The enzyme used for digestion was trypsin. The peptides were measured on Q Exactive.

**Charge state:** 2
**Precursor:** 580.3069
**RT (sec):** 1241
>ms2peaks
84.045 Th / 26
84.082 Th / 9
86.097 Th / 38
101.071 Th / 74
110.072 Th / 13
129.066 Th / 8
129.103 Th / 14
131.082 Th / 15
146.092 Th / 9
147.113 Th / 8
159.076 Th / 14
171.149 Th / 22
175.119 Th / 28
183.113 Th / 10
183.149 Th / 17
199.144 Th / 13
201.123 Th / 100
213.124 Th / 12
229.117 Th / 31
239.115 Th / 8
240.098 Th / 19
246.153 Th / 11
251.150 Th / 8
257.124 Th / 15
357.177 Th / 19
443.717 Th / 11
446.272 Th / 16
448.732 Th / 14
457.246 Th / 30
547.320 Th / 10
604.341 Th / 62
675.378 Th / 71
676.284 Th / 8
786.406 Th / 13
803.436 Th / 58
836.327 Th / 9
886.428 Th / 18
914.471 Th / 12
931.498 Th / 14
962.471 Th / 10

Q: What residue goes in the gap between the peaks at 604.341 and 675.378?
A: A residue mass of 71.037, that of alanine (A), matches the observed gap of 71.037.

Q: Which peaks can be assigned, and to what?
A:
m/z 175.119: y1
m/z 246.153: y2
m/z 446.272: y4
m/z 547.320: y5
m/z 604.341: y6
m/z 675.378: y7
m/z 803.436: y8
m/z 931.498: y9
m/z 229.117: b2
m/z 357.177: b3
m/z 786.406: y8-NH3
m/z 457.246: y9-H2O(2+)
m/z 201.123: a2
m/z 129.066: int AG
m/z 131.082: int GT-CO
m/z 159.076: int GT
m/z 257.124: int QQ
m/z 84.045: imm Q-NH3
m/z 86.097: imm L/I
m/z 101.071: imm Q

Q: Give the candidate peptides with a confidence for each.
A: DLQQAGTTVAR (confident, 99%)

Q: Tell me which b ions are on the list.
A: b2 and b3.

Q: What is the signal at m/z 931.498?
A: Peak at m/z 931.498, assigned y9: the last 9 residues (QQAGTTVAR), charge 1+.

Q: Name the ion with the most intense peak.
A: The peak at m/z 201.123 is the ion a2, which here means the first 2 residues (DL), charge 1+, minus CO.

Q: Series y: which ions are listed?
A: y1, y2, y4, y5, y6, y7, y8 and y9.